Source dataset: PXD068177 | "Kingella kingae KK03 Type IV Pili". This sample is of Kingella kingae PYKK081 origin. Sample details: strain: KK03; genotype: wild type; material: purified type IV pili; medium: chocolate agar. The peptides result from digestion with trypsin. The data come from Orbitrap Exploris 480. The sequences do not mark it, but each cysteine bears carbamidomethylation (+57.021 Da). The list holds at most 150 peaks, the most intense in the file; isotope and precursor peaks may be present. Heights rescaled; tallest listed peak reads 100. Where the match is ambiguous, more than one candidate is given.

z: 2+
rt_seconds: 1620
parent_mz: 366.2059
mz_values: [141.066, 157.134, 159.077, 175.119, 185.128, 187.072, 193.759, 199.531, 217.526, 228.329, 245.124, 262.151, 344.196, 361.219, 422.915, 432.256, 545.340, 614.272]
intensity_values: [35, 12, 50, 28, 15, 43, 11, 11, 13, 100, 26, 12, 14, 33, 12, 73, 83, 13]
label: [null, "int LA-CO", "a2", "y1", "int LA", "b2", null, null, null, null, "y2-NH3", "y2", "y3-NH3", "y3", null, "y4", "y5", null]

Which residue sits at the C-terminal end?
Arginine (R).

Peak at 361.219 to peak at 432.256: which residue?
Here the gap is 71.037, a match for alanine (A) with its residue mass of 71.037.

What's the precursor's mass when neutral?
730.397 Da, from (m/z − 1.00728) × 2.

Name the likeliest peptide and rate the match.
GELAVSR [almost certain, 99%]

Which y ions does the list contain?
y1, y2, y3, y4 and y5.